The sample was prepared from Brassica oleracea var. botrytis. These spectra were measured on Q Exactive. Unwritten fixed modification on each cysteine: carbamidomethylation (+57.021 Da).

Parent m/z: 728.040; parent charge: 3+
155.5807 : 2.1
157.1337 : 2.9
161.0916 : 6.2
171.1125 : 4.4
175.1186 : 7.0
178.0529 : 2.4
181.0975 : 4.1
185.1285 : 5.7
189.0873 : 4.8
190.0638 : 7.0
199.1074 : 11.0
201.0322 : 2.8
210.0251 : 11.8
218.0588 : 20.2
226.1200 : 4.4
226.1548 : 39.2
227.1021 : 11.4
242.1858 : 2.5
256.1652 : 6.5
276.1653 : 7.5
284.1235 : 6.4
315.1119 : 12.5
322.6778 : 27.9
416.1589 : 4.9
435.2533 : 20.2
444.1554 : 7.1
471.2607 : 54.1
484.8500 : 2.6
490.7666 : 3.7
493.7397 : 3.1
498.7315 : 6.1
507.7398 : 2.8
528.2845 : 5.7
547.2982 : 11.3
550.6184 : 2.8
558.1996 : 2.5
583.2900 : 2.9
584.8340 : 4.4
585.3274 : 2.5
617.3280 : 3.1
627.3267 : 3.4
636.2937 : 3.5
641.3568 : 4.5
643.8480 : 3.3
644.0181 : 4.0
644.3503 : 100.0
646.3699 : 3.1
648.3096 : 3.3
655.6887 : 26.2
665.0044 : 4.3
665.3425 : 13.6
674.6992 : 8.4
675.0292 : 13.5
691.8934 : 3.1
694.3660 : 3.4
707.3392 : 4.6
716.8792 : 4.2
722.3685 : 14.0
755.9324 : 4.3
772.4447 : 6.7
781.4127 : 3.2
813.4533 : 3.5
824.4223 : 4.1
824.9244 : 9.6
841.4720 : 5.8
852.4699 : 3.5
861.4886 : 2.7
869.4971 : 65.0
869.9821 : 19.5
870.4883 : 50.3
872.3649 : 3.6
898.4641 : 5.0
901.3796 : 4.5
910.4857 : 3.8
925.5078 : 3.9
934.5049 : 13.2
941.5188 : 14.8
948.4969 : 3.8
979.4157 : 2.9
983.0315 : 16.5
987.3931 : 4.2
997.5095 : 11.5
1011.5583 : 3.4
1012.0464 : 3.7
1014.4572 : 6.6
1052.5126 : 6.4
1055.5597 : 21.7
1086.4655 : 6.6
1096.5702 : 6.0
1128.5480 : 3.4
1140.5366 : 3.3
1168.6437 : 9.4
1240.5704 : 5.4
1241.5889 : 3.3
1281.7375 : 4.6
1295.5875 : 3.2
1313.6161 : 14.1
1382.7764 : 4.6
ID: CGPEGGNKTLLGEPKPPQFR 99%
Modifications: only the fixed ones | Molecular formula: C95H152N28O29S | Matched intensity: 68% | Cleavages seen: 16 of 19 | Residues the ladder does not order: G12-E13, P17-F19
Peaks accounted for: 171.1125 = int LG; 175.1186 = y1; 190.0638 = a2; 199.1074 = int PE-CO; 218.0588 = b2; 226.1200 = int PQ; 226.1548 = int PK; 227.1021 = int PE; 284.1235 = int GPE; 315.1119 = b3; 322.6778 = y5++; 416.1589 = a4; 435.2533 = y7++; 444.1554 = b4; 490.7666 = y8-H2O++; 498.7315 = b10-H2O++; 507.7398 = b10++; 528.2845 = y9++; 547.2982 = y4; 558.1996 = b6; 583.2900 = int PEGGNK; 627.3267 = y5-NH3; 644.3503 = y5; 648.3096 = b13-H2O++; 655.6887 = y18+++; 674.6992 = y19+++; 675.0292 = y19+++ iso1; 691.8934 = y12++; 722.3685 = p-NH3+++; 755.9324 = y13++; 772.4447 = y6; 841.4720 = y15++; 852.4699 = y7-NH3; 869.4971 = y7; 869.9821 = y16++; 870.4883 = y7 iso1; 901.3796 = b9; 925.5078 = y17-H2O++; 934.5049 = y17++; 983.0315 = y18++; 1014.4572 = b10; 1055.5597 = y9; 1168.6437 = y10; 1281.7375 = y11; 1313.6161 = b13; 1382.7764 = y12